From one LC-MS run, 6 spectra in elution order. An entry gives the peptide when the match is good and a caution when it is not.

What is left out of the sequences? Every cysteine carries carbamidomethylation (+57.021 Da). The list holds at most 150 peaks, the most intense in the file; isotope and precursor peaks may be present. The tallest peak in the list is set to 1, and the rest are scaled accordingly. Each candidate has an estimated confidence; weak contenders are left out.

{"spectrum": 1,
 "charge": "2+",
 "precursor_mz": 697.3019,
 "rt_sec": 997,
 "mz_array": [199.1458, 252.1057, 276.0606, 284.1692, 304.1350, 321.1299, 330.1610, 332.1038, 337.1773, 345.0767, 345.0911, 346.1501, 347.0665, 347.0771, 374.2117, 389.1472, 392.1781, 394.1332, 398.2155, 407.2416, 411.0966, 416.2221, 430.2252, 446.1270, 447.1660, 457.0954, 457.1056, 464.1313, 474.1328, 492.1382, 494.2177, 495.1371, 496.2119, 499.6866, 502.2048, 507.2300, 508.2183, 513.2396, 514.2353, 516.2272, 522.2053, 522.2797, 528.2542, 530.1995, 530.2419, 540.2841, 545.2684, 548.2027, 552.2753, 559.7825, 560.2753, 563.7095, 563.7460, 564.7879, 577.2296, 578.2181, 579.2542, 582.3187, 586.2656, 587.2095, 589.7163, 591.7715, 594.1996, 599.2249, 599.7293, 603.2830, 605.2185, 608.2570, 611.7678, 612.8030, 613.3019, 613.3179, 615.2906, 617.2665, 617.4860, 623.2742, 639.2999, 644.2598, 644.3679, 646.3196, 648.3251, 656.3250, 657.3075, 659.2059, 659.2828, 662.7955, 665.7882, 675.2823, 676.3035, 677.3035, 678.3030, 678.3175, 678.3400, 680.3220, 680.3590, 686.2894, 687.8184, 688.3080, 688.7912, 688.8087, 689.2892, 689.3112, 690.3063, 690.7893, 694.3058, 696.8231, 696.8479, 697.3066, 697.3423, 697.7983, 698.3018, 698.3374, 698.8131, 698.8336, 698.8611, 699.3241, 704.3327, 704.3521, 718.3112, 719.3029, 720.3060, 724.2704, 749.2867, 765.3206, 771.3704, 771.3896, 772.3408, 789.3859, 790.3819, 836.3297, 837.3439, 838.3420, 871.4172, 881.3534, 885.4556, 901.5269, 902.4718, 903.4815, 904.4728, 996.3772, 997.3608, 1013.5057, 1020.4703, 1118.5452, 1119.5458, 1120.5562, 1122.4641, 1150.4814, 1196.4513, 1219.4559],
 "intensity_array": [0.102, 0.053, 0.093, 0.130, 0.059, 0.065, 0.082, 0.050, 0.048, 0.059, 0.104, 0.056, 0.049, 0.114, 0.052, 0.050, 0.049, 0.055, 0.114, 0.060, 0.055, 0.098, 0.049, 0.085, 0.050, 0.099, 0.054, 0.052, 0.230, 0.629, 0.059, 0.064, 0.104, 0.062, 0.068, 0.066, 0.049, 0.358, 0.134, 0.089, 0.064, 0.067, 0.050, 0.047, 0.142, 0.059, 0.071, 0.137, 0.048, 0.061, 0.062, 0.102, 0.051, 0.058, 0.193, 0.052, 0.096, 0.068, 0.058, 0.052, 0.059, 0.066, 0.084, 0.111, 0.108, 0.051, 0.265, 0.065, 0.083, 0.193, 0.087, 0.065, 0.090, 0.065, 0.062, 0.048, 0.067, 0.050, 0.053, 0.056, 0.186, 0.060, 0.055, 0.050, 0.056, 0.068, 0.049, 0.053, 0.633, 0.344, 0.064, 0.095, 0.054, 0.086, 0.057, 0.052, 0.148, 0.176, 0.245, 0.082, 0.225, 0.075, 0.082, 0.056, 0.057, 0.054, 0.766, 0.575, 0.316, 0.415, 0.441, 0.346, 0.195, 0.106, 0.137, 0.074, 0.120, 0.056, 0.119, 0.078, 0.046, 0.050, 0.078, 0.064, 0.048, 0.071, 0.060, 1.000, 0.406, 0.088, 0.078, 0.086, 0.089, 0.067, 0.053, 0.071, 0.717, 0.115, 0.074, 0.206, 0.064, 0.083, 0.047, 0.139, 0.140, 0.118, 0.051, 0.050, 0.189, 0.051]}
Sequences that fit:
#1 CDSEILYN[+0.9840]NHK, probability 65%
#2 CDSEILYNN[+0.9840]HK, probability 35%
The site of the modification is ambiguous.
Peak annotations (best match):
789.3859	y6
902.4718	y7
676.3035	y5
492.1382	b4
697.3066	precursor++
513.2396	y4
677.3035	y5 M+1
605.2185	b5
688.7912	precursor-NH3++
474.1328	b4-H2O
689.2892	precursor-NH3++ M+1
996.3772	b8
577.2296	a5
688.3080	precursor-H2O++
1119.5458	y9 M+1
1118.5452	y9
284.1692	y2
718.3112	b6
1120.5562	y9 M+2
903.4815	y7 M+1
398.2155	y3
345.0911	b3-H2O
496.2119	y4-NH3
276.0606	b2
1013.5057	y8-H2O
688.8087	precursor-H2O++ M+1
690.3063	a6
689.3112	precursor-H2O++ M+2
881.3534	b7
678.3030	y5 M+2
559.7825	y9++
659.2828	y5-NH3
885.4556	y7-NH3
587.2095	b5-H2O
392.1781	LYN[+0.9840] internal
530.1995	YN[+0.9840]NH internal

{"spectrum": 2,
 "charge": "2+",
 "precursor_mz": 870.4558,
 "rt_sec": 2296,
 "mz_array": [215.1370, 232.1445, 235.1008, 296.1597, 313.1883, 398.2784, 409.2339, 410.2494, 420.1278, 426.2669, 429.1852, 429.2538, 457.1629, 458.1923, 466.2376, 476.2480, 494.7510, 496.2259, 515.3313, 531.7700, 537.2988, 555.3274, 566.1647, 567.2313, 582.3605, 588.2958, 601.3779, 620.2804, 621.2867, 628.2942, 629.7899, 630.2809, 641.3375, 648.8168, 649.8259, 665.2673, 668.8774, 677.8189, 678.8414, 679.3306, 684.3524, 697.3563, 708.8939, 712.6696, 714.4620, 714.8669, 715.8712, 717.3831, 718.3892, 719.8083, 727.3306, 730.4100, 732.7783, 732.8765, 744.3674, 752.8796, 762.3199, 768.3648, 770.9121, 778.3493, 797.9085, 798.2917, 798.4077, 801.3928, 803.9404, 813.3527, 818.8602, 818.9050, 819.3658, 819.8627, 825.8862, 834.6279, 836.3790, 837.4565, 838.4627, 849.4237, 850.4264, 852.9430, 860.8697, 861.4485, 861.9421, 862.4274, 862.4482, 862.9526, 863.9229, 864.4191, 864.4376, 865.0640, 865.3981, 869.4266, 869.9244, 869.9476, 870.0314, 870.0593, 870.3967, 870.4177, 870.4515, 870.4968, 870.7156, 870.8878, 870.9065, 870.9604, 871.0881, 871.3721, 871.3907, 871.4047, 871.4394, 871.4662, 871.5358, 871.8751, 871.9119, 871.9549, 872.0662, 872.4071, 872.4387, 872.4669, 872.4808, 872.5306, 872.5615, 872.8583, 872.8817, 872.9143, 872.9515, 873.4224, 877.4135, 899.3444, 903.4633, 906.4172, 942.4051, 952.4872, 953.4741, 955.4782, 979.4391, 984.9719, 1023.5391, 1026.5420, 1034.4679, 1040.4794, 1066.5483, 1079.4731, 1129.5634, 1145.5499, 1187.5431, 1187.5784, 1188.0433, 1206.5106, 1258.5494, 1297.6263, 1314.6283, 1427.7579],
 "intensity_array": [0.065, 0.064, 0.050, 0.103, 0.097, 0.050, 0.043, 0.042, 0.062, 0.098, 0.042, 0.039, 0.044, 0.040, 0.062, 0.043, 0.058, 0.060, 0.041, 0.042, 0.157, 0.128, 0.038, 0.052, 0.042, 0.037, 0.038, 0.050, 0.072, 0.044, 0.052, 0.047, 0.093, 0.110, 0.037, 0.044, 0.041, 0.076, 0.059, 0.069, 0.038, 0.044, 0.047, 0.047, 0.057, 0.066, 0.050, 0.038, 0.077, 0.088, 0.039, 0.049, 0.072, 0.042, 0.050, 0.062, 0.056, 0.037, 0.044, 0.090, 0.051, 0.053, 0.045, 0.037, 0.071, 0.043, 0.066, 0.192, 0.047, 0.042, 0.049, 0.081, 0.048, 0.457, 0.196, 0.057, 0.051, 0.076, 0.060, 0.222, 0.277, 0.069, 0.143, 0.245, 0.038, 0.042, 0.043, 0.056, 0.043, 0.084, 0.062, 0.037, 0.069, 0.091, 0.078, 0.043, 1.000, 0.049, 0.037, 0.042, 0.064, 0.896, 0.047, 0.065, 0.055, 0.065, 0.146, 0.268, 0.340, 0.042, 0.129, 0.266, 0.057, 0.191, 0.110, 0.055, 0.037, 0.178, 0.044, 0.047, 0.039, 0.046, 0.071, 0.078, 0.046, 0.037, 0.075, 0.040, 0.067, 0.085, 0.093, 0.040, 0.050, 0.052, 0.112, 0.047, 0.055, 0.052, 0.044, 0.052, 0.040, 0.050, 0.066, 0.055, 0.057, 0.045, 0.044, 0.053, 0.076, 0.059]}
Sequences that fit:
#1 QALLQYADPVSAQHAK, probability 75%
Peak annotations:
837.4565	y8
861.9421	precursor-NH3++
862.9526	precursor-NH3++ M+2
861.4485	precursor-H2O++
838.4627	y8 M+1
537.2988	b5-NH3
862.4482	precursor-NH3++ M+1
1023.5391	y10
648.8168	y12-H2O++
296.1597	b3-NH3
426.2669	b4
313.1883	b3
641.3375	y6
952.4872	y9
1314.6283	y12
903.4633	b8
752.8796	b14-H2O++
466.2376	y4-NH3
1427.7579	y13
1297.6263	y12-NH3
797.9085	y15-NH3++
398.2784	a4
798.4077	y15-NH3++ M+1
770.9121	y14++
476.2480	LQYA internal
717.3831	b6

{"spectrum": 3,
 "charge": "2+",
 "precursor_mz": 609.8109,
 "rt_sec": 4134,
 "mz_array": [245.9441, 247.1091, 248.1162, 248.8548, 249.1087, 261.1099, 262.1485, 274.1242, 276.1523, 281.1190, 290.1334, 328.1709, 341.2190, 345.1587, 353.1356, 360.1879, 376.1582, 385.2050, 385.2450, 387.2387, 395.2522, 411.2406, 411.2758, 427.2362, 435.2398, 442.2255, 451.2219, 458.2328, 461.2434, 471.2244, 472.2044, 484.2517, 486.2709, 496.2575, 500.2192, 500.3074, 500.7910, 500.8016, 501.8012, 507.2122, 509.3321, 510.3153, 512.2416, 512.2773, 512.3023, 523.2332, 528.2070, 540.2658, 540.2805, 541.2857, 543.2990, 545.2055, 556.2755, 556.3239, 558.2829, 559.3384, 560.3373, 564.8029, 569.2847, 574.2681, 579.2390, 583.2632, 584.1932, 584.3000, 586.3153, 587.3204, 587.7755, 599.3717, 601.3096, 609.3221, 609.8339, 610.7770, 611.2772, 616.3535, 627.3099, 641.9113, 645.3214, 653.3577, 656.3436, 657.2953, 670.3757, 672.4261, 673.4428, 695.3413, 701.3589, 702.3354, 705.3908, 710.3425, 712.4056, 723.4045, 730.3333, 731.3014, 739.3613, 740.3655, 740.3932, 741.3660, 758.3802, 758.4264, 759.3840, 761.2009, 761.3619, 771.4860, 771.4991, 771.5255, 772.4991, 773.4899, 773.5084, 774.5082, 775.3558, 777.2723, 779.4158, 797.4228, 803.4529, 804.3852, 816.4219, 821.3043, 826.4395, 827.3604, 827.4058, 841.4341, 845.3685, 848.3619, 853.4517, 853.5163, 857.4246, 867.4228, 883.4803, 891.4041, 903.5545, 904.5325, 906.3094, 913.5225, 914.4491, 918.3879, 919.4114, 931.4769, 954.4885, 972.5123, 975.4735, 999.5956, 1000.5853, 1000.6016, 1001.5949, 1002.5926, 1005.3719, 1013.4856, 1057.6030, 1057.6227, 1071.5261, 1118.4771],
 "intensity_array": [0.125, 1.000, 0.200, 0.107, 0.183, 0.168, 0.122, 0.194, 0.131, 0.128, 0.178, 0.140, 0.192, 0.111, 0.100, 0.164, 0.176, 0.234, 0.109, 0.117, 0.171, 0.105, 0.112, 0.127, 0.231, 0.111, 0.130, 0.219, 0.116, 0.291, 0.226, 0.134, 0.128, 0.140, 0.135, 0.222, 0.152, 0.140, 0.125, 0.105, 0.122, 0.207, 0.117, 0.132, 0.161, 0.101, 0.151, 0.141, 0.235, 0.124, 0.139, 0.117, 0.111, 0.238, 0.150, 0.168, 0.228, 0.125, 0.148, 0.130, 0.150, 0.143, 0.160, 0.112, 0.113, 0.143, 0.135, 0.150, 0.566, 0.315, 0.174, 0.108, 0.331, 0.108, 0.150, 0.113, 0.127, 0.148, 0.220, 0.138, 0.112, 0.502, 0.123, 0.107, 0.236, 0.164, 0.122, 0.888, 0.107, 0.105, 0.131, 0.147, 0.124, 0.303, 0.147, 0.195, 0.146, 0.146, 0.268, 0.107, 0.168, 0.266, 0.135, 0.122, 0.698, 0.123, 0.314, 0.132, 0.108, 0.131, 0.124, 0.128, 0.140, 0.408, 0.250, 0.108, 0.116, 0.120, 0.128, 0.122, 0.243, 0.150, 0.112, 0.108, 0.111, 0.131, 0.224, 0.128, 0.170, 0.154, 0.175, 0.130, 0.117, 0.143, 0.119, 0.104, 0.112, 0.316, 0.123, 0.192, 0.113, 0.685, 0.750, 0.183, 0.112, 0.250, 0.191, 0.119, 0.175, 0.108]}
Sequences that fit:
#1 LGMIAGGTGITPM, probability 99%
Modified residues: none; Formula: C52H91N13O16S2; Share of listed intensity explained: 11%; Termini: one end was not made by the enzyme
Peak annotations:
247.1091	y2
804.3852	y9
972.5123	b11
740.3655	b9-H2O
701.3589	b8
741.3660	b9-H2O M+1
758.3802	b9
486.2709	b5
461.2434	y4
853.4517	b10-H2O

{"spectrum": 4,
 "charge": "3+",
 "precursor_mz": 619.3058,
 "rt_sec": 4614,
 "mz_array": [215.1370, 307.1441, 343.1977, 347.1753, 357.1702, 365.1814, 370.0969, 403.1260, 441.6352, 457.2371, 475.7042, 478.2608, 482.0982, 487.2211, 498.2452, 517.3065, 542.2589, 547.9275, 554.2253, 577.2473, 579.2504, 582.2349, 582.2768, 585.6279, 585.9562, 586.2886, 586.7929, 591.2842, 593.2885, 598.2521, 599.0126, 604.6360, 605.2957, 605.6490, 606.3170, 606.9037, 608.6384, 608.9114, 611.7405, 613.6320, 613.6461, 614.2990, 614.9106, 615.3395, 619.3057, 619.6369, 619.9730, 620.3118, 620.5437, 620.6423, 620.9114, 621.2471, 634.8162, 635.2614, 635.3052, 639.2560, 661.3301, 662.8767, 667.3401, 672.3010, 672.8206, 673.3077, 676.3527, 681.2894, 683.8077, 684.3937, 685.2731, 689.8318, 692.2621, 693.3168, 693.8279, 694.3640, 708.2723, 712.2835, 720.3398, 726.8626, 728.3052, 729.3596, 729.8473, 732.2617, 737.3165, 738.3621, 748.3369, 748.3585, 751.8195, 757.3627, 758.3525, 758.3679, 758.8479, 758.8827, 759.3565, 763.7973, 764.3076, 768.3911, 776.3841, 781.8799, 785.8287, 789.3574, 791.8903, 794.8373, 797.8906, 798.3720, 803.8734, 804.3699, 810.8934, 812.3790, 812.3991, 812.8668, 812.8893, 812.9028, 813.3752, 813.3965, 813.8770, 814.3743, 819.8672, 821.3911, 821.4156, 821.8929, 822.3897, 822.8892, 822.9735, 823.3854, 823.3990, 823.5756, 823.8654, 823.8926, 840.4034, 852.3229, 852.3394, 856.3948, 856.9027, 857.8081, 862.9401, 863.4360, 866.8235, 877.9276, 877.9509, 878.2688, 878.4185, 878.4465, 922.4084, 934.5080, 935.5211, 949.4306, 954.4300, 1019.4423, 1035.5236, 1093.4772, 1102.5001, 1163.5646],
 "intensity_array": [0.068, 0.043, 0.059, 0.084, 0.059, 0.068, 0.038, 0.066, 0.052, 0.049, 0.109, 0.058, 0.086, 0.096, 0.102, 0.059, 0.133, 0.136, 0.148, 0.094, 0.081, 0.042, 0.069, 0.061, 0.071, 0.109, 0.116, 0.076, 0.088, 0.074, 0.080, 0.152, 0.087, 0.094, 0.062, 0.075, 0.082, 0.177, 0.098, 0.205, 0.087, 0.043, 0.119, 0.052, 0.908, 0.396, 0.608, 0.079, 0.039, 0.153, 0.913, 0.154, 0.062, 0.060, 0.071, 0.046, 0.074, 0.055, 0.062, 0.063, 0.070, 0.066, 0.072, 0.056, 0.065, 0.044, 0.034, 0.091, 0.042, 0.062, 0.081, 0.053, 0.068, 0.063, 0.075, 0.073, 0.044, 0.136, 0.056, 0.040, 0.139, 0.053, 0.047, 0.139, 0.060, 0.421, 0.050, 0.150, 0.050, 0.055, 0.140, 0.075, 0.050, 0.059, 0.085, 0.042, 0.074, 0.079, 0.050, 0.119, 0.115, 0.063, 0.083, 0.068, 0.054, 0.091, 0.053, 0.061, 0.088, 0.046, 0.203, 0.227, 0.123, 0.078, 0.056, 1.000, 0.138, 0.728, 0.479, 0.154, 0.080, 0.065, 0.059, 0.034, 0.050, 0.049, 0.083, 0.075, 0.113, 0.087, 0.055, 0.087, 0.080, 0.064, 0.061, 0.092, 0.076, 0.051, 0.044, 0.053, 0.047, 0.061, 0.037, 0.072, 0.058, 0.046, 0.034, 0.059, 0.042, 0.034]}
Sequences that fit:
#1 TLQGLEIELQSQLSMK plus a calcium ion in place of two protons (+37.947 Da), site not determined, probability 85%
#2 TIQGLEIELQSQLSMK, carrying a calcium ion in place of two protons (+37.947 Da) at an undetermined site, probability 5%
I/L variants: identical fragment masses.
Peak annotations (best match):
821.3911	y14++
619.3057	precursor+++
821.8929	y14++ M+1
619.9730	precursor+++ M+2
822.3897	y14++ M+2
757.3627	y13++
619.6369	precursor+++ M+1
613.6320	precursor-NH3+++
822.8892	y14++ M+3
748.3585	y13-H2O++
821.4156	y7
547.9275	y14+++
877.9276	y15++
347.1753	y3-H2O
620.3118	precursor+++ M+3
720.3398	y12-NH3++
215.1370	b2
365.1814	y3
672.3010	y11++
606.3170	y5
812.8668	y14-NH3++
934.5080	y8
343.1977	b3
478.2608	y4
812.3991	y14-H2O++
457.2371	LQSQ internal
922.4084	b8
812.9028	y14-H2O++ M+1
1163.5646	b10

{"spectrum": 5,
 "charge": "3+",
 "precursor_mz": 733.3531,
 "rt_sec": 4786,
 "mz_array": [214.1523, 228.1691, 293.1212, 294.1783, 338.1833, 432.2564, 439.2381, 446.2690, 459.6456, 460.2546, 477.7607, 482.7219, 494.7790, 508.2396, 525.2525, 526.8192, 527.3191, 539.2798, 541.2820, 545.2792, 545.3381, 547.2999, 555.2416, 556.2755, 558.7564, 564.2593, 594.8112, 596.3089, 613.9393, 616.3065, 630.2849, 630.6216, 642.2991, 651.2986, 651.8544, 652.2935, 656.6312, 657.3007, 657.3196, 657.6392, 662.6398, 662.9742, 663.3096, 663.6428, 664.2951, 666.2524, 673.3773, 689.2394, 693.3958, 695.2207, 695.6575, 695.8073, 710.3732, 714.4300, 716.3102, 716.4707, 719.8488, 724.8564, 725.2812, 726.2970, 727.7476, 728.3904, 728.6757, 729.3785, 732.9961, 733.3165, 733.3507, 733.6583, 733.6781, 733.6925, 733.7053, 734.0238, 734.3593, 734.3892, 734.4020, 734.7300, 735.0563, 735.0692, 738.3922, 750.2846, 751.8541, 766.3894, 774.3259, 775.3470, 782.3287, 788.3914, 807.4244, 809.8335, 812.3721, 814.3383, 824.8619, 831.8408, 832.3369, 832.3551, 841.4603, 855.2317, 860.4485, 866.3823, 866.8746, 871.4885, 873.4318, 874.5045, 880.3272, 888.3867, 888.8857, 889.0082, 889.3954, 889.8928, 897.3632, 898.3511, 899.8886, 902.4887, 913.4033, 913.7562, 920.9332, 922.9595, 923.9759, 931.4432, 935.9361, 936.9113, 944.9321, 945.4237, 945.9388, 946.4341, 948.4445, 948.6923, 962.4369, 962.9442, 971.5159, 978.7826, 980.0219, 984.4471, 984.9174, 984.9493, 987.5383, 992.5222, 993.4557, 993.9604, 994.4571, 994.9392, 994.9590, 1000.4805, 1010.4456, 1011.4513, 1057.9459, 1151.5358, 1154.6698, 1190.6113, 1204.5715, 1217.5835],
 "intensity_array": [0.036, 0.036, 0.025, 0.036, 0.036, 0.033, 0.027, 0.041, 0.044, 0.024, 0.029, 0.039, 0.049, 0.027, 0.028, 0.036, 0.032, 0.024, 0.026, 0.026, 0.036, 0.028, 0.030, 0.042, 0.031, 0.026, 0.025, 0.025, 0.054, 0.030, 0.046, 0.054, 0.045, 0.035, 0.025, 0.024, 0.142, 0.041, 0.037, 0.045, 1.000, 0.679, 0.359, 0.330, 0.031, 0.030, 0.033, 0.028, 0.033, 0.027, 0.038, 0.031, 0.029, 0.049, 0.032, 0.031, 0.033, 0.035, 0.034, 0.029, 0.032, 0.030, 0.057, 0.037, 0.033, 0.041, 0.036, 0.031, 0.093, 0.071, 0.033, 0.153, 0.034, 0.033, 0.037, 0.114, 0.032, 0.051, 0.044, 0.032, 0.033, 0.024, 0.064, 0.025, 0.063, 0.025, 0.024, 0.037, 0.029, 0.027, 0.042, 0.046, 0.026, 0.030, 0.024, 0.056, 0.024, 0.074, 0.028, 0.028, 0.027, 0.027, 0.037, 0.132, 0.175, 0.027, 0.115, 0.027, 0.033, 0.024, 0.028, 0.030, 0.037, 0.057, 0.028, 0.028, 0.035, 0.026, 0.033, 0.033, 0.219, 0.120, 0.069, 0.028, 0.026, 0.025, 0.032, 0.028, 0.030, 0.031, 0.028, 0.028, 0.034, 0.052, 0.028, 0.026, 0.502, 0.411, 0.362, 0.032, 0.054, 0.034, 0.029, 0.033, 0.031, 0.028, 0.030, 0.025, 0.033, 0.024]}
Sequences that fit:
#1 LVPLLDTGDIIIDGGNSEYR with a calcium ion in place of two protons (+37.947 Da); the site is not settled, probability 90%
Peak annotations:
662.6398	y18+++
662.9742	y18+++ M+1
993.4557	y18++
993.9604	y18++ M+1
994.4571	y18++ M+2
663.3096	y18+++ M+2
663.6428	y18+++ M+3
944.9321	y17++
888.8857	y16++ M+1
888.3867	y16++
889.3954	y16++ M+2
774.3259	y14++
782.3287	y7
630.6216	y17+++ M+1
994.9590	y18++ M+3
984.9493	y18-NH3++
630.2849	y17+++
831.8408	y15++
695.6575	y19+++
880.3272	y8-NH3
733.3507	precursor+++
338.1833	y2
897.3632	y8
935.9361	y17-H2O++
1011.4513	y9 M+1
962.4369	b9
1010.4456	y9
984.4471	y18-H2O++
889.8928	y16++ M+3
832.3369	y15++ M+1

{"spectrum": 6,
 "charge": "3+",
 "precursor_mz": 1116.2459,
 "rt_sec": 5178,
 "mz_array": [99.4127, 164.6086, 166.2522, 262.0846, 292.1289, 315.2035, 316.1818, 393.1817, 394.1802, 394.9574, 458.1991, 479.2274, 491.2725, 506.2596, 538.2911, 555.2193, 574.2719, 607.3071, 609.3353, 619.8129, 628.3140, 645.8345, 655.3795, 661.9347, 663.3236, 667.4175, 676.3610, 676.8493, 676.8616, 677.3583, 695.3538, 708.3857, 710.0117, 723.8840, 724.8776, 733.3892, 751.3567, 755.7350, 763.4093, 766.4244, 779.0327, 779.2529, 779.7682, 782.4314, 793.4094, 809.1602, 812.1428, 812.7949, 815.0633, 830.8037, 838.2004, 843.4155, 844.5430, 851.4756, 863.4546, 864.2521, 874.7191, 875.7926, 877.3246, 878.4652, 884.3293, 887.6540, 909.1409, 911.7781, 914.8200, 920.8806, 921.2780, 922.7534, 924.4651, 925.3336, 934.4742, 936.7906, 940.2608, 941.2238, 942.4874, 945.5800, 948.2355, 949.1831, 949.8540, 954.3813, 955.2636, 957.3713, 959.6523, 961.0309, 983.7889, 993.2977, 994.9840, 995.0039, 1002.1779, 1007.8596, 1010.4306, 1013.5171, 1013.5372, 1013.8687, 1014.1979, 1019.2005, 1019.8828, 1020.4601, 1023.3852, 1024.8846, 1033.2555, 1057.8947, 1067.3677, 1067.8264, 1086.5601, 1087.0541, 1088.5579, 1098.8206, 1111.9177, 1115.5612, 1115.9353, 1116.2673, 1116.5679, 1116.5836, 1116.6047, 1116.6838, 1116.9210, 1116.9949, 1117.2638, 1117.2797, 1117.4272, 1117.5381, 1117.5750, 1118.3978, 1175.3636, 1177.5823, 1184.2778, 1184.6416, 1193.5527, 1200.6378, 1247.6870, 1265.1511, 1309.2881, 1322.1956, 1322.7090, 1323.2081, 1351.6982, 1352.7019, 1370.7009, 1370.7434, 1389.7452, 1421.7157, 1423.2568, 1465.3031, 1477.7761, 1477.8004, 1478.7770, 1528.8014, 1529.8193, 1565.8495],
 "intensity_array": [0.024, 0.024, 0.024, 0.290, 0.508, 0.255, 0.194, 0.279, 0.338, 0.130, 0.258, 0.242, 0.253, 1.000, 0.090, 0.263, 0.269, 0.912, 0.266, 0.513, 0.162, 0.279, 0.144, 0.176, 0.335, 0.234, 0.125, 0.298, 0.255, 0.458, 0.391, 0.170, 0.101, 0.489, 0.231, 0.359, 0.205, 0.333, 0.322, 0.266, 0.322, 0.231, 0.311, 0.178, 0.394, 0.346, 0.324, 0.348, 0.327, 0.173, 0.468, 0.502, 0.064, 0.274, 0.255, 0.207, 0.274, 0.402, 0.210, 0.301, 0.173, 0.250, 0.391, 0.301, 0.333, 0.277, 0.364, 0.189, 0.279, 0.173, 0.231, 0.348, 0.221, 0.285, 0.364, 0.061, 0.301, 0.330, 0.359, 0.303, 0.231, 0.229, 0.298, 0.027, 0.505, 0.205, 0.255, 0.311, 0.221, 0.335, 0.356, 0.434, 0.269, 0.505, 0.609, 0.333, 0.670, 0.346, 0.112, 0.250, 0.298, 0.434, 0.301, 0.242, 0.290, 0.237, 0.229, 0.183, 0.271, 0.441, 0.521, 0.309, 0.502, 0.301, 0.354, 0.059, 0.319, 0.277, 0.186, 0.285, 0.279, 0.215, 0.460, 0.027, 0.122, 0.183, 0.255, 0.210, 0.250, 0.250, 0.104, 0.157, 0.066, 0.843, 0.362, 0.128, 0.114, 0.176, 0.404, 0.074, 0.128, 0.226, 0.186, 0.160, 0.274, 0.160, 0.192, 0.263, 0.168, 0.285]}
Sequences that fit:
#1 SGNTFRPEVHLLPPPSEELALNELVTLTCL, probability 90%
Modified residues: only the fixed ones; Formula: C149H240N38O47S; Share of listed intensity explained: 13%; Termini: one end was not made by the enzyme
Peak annotations:
506.2596	y4
607.3071	y5
619.8129	b11++
292.1289	y2
1370.7009	b25++
663.3236	b6
1086.5601	b20++
393.1817	y3
1477.7761	b27++
1528.8014	b14-NH3
1087.0541	b20++ M+1
724.8776	b13++
1352.7019	b12 M+1
676.3610	b12++
1351.6982	b12

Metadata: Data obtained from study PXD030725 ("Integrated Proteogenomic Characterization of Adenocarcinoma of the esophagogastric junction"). Organism: Homo sapiens. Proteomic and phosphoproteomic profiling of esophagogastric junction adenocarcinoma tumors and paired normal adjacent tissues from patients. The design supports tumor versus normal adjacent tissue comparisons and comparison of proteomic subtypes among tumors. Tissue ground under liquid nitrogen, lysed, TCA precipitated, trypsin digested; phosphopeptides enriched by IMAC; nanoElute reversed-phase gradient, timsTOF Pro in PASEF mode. Sample conditions: material: esophagogastric junction tissue. Enzyme: trypsin.